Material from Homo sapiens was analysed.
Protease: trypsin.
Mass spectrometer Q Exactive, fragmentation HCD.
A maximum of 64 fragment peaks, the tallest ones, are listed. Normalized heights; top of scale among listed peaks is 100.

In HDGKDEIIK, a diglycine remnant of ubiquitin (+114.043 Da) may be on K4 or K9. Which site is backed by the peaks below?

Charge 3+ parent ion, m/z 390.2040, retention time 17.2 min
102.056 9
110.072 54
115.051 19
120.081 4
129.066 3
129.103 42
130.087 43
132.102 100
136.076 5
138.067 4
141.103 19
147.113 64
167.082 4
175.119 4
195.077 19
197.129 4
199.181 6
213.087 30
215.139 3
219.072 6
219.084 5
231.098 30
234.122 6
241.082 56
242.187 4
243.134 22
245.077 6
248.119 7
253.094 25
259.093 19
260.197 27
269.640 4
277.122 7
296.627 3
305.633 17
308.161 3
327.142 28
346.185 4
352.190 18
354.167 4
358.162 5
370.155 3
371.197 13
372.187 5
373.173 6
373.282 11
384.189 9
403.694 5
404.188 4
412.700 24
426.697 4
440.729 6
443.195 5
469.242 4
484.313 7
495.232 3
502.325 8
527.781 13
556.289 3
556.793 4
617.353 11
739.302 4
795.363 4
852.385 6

Site: K4. Peptide: HDGK[GG]DEIIK. The site that agrees with y1 at 147.113, y2 at 260.197 and y5 at 617.353 is K4 and not K9.

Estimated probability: 99%
Fragment annotation: 102.056 is immonium E, 110.072 is immonium H, 129.103 is y1-H2O, 130.087 is y1-NH3, 147.113 is y1, 242.187 is y2-H2O, 253.094 is b2, 260.197 is y2, 358.162 is internal DEI, 373.282 is y3, 484.313 is y4-H2O, 502.325 is y4, 617.353 is y5